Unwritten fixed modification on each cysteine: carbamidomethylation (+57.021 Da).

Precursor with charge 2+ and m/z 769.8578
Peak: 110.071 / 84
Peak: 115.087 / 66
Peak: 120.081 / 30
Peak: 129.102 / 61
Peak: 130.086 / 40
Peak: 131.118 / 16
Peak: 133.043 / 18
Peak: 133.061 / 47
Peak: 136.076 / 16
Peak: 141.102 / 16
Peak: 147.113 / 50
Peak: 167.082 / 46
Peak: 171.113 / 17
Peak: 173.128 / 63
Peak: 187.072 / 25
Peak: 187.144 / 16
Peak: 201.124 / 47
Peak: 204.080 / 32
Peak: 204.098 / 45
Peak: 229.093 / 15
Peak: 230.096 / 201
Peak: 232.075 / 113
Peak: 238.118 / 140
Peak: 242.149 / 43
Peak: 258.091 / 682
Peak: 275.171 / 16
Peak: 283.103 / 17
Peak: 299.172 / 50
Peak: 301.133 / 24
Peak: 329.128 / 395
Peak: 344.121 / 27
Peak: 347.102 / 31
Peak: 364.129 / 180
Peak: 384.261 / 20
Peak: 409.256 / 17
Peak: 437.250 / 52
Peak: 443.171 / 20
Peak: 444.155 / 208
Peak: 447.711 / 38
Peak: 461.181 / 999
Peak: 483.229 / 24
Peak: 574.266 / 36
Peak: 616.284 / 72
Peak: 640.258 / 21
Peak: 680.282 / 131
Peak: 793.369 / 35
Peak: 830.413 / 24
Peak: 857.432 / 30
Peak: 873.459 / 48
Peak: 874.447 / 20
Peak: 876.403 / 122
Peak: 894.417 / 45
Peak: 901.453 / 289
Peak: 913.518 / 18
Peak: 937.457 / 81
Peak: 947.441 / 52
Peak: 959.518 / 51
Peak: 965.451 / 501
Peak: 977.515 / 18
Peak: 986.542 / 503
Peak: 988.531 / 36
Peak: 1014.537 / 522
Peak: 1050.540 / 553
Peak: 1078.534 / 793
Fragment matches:
133.061 → y1
204.098 → y2
364.129 → y3
461.181 → y4
574.266 → y5
680.282 → b5
793.369 → b6
894.417 → b7
447.711 → b7++
965.451 → b8
483.229 → b8++
1078.534 → b9
187.072 → y2-NH3
347.102 → y3-NH3
443.171 → y4-H2O
444.155 → y4-NH3
616.284 → b5-CH4SO
830.413 → b7-CH4SO
876.403 → b7-H2O
901.453 → b8-CH4SO
947.441 → b8-H2O
1014.537 → b9-CH4SO
937.457 → a8
1050.540 → a9
204.080 → internal CA-CO
230.096 → internal PC-CO
232.075 → internal CA
258.091 → internal PC
329.128 → internal PCA
120.081 → Imm-F
133.043 → Imm-C(cam)
Ranking:
  M[+15.9949]RNFDLTAIPCAN 99%
PTMs: oxidation on M1 | Chemical formula: C64H103N19O21S2 | Monoisotopic mass: 1537.7017 Da | Precursor mass error: -0.4 ppm | Intensity explained: 79% | Bond coverage: 8 of 12 | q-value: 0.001 | Observed mass: 1537.701 Da | Termini: one end was not made by the enzyme

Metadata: The origin of the sample is Homo sapiens. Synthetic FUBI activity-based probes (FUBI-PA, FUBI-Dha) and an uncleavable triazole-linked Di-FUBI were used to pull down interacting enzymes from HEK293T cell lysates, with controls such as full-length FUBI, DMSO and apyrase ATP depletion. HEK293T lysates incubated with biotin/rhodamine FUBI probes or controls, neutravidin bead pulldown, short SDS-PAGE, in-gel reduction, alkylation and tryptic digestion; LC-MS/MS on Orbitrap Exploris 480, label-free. Recorded for this sample: strain: HEK293T; material: cell lysate pulldown; extract: neutravidin affinity pulldown. Proteins were cut into peptides with trypsin. Instrument = Orbitrap Exploris 480. Note that fragments of known charge are reported as if singly charged.